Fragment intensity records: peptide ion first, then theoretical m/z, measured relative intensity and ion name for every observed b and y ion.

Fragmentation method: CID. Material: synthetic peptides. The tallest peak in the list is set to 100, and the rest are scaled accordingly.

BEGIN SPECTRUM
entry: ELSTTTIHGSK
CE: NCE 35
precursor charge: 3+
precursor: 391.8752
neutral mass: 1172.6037
|Ion m/z|Relative intensity|label|
|---|---|---|
|147.1128|1|y1|
|214.6162|3|y4++|
|234.1448|1|y2|
|243.1339|2|b2|
|271.1583|10|y5++|
|291.1663|1|y3|
|321.6821|42|y6++|
|330.1660|1|b3|
|372.2060|100|y7++|
|422.7298|34|y8++|
|428.2252|1|y4|
|431.2137|1|b4|
|442.2296|1|b8++|
|466.2458|90|y9++|
|514.2563|5|b10++|
|532.2613|1|b5|
|541.3093|2|y5|
|633.3090|1|b6|
|642.3569|1|y6|
|743.4046|1|y7|
|746.3931|1|b7|
END SPECTRUM

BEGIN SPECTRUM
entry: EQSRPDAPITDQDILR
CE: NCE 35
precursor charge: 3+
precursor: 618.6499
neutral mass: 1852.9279
|Ion m/z|Relative intensity|label|
|---|---|---|
|175.1190|1|y1|
|201.1472|2|y3++|
|251.1244|2|b4++|
|258.1085|3|b2|
|288.2030|12|y2|
|345.1405|4|b3|
|357.1643|1|b6++|
|380.2034|6|y6++|
|392.6828|3|b7++|
|401.2871|9|y3|
|430.7273|38|y7++|
|441.2092|13|b8++|
|487.2693|4|y8++|
|497.7513|23|b9++|
|501.2416|15|b4|
|516.3140|27|y4|
|535.7957|84|y9++|
|548.2751|17|b10++|
|571.3142|5|y10++|
|598.2944|7|b5|
|605.7886|15|b11++|
|628.8277|1|y11++|
|644.3726|24|y5|
|669.8179|13|b12++|
|677.3541|8|y12++|
|713.3213|7|b6|
|727.3313|7|b13++|
|759.3995|50|y6|
|784.3584|27|b7|
|798.9207|22|y14++|
|860.4472|100|y7|
|881.4112|2|b8|
|973.5313|13|y8|
|994.4952|6|b9|
|1070.5841|12|y9|
|1095.5430|2|b10|
|1141.6212|1|y10|
END SPECTRUM

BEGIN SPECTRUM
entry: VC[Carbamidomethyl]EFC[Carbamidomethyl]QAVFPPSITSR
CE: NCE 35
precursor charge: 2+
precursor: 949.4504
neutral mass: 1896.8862
|Ion m/z|Relative intensity|label|
|---|---|---|
|363.1987|2|y3|
|389.1489|1|b3|
|452.7480|1|y8++|
|476.2827|2|y4|
|502.2822|1|y9++|
|536.2173|3|b4|
|537.8007|1|y10++|
|563.3148|1|y5|
|660.3675|3|y6|
|681.8453|1|y12++|
|696.2480|2|b5|
|755.3796|1|y13++|
|757.4203|100|y7|
|819.9009|3|y14++|
|824.3066|3|b6|
|895.3437|8|b7|
|904.4887|37|y8|
|994.4121|17|b8|
|1003.5571|8|y9|
|1074.5942|5|y10|
|1141.4805|61|b9|
|1202.6528|2|y11|
|1238.5333|2|b10|
|1335.5861|1|b11|
|1362.6835|1|y12|
|1422.6180|1|b12|
|1509.7518|1|y13|
|1535.7021|1|b13|
|1636.7498|1|b14|
|1638.7944|1|y14|
|1723.7819|2|b15|
END SPECTRUM

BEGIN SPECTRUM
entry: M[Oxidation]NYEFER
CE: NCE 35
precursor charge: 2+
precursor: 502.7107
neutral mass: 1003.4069
|Ion m/z|Relative intensity|label|
|---|---|---|
|175.1190|11|y1|
|262.0856|42|b2|
|304.1616|26|y2|
|372.1716|2|y5++|
|425.1489|42|b3|
|429.1931|1|y6++|
|451.2299|63|y3|
|554.1915|19|b4|
|580.2725|81|y4|
|701.2599|6|b5|
|743.3359|100|y5|
|830.3026|7|b6|
|857.3788|12|y6|
END SPECTRUM

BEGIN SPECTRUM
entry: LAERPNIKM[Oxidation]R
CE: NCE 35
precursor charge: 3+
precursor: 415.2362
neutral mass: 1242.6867
|Ion m/z|Relative intensity|label|
|---|---|---|
|175.1190|1|y1|
|185.1284|10|b2|
|225.6283|1|y3++|
|235.6397|1|b4++|
|282.1703|2|y4++|
|284.1661|1|b5++|
|314.1711|1|b3|
|322.1544|3|y2|
|339.1918|1|y5++|
|341.1876|1|b6++|
|397.7296|3|b7++|
|450.2493|5|y3|
|461.7771|1|b8++|
|465.7687|13|y7++|
|470.2722|2|b4|
|530.2900|100|y8++|
|563.3334|1|y4|
|565.8086|99|y9++|
|677.3763|1|y5|
|681.3679|3|b6|
|774.4291|1|y6|
|794.4519|2|b7|
|922.5469|1|b8|
END SPECTRUM

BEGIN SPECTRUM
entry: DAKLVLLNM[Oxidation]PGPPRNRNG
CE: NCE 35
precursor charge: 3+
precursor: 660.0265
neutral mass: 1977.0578
|Ion m/z|Relative intensity|label|
|---|---|---|
|187.0713|1|b2|
|190.0822|1|y2|
|264.1630|1|b5++|
|308.6673|1|y5++|
|315.1663|4|b3|
|320.7050|1|b6++|
|346.1833|1|y3|
|357.1937|3|y6++|
|377.2471|1|b7++|
|405.7201|4|y7++|
|428.2504|17|b4|
|434.2308|1|y8++|
|434.2686|1|b8++|
|460.2263|2|y4|
|482.7572|11|y9++|
|527.3188|13|b5|
|556.2749|8|y10++|
|556.3126|8|b10++|
|613.2964|35|y11++|
|616.3274|7|y5|
|633.3497|9|b12++|
|640.4028|17|b6|
|669.8384|15|y12++|
|713.3801|1|y6|
|726.3804|37|y13++|
|753.4869|9|b7|
|775.9146|100|y14++|
|810.4329|2|y7|
|832.4567|74|y15++|
|867.4543|5|y8|
|867.5298|5|b8|
|896.5042|2|y16++|
|964.5071|2|y9|
|1014.5652|3|b9|
|1111.5425|1|y10|
|1111.6180|1|b10|
|1168.6394|1|b11|
|1265.6923|1|b12|
END SPECTRUM

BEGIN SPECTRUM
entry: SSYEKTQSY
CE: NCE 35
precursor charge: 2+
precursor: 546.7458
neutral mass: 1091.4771
|Ion m/z|Relative intensity|label|
|---|---|---|
|175.0713|10|b2|
|182.0812|20|y1|
|269.1132|36|y2|
|338.1347|4|b3|
|397.1718|3|y3|
|412.6929|1|b7++|
|456.2089|12|b8++|
|459.7138|100|y7++|
|467.1772|23|b4|
|498.2195|10|y4|
|503.2298|6|y8++|
|595.2722|9|b5|
|626.3144|44|y5|
|696.3199|5|b6|
|755.3570|47|y6|
|824.3785|57|b7|
|911.4105|48|b8|
|918.4203|58|y7|
|1005.4524|1|y8|
END SPECTRUM

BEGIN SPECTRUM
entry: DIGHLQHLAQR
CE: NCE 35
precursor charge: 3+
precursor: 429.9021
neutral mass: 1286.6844
|Ion m/z|Relative intensity|label|
|---|---|---|
|152.0924|1|y2++|
|175.1190|1|y1|
|212.1030|1|b4++|
|229.1183|5|b2|
|244.1530|3|y4++|
|286.1397|1|b3|
|303.1775|2|y2|
|312.6824|6|y5++|
|332.6743|1|b6++|
|374.2146|14|y3|
|376.7117|3|y6++|
|401.2037|11|b7++|
|423.1987|2|b4|
|433.2538|1|y7++|
|457.7458|6|b8++|
|487.2987|9|y4|
|493.2643|1|b9++|
|501.7832|6|y8++|
|530.2939|100|y9++|
|536.2827|2|b5|
|557.2936|1|b10++|
|586.8360|1|y10++|
|624.3576|3|y5|
|664.3413|2|b6|
|752.4162|1|y6|
|801.4002|2|b7|
|865.5002|1|y7|
|914.4843|1|b8|
|985.5214|1|b9|
END SPECTRUM

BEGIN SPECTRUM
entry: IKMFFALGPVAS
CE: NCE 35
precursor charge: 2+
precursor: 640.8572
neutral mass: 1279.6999
|Ion m/z|Relative intensity|label|
|---|---|---|
|242.1863|4|b2|
|276.1554|1|y3|
|369.7040|1|b6++|
|373.2082|9|y4|
|373.2268|9|b3|
|426.2460|2|b7++|
|430.2296|48|y5|
|503.2831|1|b9++|
|520.2952|9|b4|
|543.3137|18|y6|
|552.8174|4|b10++|
|584.3152|3|y11++|
|588.3359|18|b11++|
|614.3508|26|y7|
|667.3636|24|b5|
|738.4008|31|b6|
|761.4192|15|y8|
|851.4848|100|b7|
|908.4876|15|y9|
|908.5063|15|b8|
|1005.5590|1|b9|
|1039.5281|15|y10|
|1104.6274|27|b10|
|1167.6230|1|y11|
|1175.6646|2|b11|
END SPECTRUM

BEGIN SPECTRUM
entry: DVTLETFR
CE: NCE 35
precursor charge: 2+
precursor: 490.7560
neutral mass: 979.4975
|Ion m/z|Relative intensity|label|
|---|---|---|
|175.1190|1|y1|
|215.1026|27|b2|
|316.1503|14|b3|
|322.1874|7|y2|
|333.1845|1|y5++|
|383.7083|23|y6++|
|423.2350|14|y3|
|429.2344|9|b4|
|433.2425|1|y7++|
|552.2776|40|y4|
|558.2770|8|b5|
|659.3246|5|b6|
|665.3617|25|y5|
|766.4094|100|y6|
|806.3931|1|b7|
END SPECTRUM